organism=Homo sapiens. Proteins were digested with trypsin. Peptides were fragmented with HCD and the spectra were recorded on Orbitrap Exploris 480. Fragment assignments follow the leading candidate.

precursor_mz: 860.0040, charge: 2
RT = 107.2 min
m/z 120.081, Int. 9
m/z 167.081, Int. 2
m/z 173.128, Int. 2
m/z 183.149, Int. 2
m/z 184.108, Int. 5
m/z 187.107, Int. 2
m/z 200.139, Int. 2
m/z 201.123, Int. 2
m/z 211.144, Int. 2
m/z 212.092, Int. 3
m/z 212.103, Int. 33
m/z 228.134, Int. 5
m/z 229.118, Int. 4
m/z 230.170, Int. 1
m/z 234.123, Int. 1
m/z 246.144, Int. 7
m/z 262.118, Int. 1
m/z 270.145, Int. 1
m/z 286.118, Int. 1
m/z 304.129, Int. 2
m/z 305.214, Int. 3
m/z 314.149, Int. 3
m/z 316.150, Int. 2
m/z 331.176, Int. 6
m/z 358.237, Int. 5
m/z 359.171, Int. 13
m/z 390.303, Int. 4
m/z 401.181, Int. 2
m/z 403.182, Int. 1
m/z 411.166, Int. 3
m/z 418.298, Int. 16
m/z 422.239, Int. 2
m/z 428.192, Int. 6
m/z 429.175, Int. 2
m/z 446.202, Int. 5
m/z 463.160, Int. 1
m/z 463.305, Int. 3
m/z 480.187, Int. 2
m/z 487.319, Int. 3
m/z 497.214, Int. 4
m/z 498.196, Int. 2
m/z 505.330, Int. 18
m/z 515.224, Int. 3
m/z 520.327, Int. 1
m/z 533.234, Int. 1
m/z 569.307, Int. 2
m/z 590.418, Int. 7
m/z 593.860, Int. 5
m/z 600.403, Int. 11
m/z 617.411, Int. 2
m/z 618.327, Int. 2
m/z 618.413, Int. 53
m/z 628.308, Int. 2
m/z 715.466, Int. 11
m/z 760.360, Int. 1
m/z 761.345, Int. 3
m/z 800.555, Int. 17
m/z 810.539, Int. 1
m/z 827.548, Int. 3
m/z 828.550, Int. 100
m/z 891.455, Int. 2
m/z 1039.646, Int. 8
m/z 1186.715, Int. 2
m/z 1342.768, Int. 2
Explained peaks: y2 246.144 | y8 891.455 | b1 418.298 | b2 505.330 | b3 618.413 | b4 715.466 | b5 828.550 | b7 1039.646 | b8 1186.715 | y2-H2O 228.134 | y2-NH3 229.118 | b2-H2O 487.319 | b3-H2O 600.403 | b5-H2O 810.539 | b10-H2O 1342.768 | a1 390.303 | a3 590.418 | a5 800.555 | int SL-CO 173.128 | int LP-CO 183.149 | int PN-CO 184.108 | int SL 201.123 | int LP 211.144 | int PN 212.103 | int NF-CO 234.123 | int NF 262.118 | int PNF 359.171 | int PLPN 422.239 | int PNFS 446.202 | int PNFSS 533.234 | int PLPNF 569.307 | immonium F 120.081 | intact tag 305.214
Peptide candidates:
1. [+304.2071]-ISLPLPNFSSLNL: 0.99
Mods: a TMTpro tag on the N-terminus | Elemental formula: C74[13C]7H132N16[15N]2O22 | Monoisotopic mass: 1717.9939 Da | Mass error: -0.3 ppm | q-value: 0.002 | Protein match: Vimentin (VIM, P08670) | Observed mass: 1717.993 Da | Termini: one end was not made by the enzyme